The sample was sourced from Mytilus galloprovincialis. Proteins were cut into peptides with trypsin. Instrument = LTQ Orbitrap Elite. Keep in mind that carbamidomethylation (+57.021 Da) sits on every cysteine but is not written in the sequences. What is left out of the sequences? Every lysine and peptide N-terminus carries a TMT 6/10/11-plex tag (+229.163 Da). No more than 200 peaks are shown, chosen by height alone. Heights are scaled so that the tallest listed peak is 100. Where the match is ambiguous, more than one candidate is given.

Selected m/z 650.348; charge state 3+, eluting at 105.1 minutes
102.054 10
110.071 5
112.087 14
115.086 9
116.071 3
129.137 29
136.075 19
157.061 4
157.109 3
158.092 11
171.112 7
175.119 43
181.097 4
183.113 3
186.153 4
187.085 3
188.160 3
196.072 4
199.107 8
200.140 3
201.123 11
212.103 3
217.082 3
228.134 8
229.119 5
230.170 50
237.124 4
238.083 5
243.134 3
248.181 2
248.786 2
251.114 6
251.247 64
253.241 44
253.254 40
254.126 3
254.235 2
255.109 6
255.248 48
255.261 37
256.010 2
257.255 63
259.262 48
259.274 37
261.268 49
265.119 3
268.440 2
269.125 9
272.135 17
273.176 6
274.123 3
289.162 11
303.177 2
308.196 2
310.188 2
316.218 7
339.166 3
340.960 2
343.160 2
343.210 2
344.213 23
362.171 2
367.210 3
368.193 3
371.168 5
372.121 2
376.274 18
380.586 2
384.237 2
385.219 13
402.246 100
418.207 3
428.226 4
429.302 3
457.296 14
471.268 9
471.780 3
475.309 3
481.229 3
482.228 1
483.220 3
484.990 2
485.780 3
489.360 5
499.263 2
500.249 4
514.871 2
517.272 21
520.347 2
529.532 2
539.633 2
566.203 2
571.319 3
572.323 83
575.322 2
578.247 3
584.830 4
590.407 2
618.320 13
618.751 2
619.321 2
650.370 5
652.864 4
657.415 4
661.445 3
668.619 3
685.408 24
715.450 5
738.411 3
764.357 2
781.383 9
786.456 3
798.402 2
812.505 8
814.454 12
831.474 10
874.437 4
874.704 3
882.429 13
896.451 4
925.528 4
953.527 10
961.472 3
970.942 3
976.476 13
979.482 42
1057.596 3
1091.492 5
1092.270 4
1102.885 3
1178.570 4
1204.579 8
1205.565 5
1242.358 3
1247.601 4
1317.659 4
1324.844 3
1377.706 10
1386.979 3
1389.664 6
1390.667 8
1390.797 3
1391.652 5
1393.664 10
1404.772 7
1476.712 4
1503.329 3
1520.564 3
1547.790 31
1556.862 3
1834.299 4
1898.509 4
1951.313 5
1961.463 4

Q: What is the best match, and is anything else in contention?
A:
1. NLDIERPTYTN(deam)LNR 0.99

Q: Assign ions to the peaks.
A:
- immonium E, 102.054
- immonium R-NH3, 112.087
- reporter, 129.137
- immonium Y, 136.075
- y1-H2O+, 157.109
- y1-NH3+, 158.092
- y1+, 175.119
- intact tag, 230.170
- y2-NH3+, 272.135
- y2+, 289.162
- a1+, 316.218
- int. N(deam)LN, 343.160
- b1+, 344.213
- int. PTY, 362.171
- y3-H2O+, 384.237
- y3-NH3+, 385.219
- y3+, 402.246
- a2+, 429.302
- b2+, 457.296
- b6++, 485.780
- y4-H2O+, 499.263
- y4-NH3+, 500.249
- y4+, 517.272
- b3+, 572.323
- int. PTYTN(deam), 578.247
- b8++, 584.830
- y5+, 618.320
- y5+ isotope, 619.321
- a4+, 657.415
- b4+, 685.408
- y6-NH3+, 764.357
- y6+, 781.383
- a5+, 786.456
- b5+, 814.454
- y7+, 882.429
- b6-NH3+, 953.527
- y8-H2O+, 961.472
- y8+, 979.482
- y10-NH3+, 1247.601
- y11+, 1377.706
- b11+, 1547.790

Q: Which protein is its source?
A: Tubulin alpha chain (MGAL_10B051705, A0A8B6E981), residues 216 to 229; it is shared, with other genes numbering 15.

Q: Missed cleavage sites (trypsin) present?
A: None.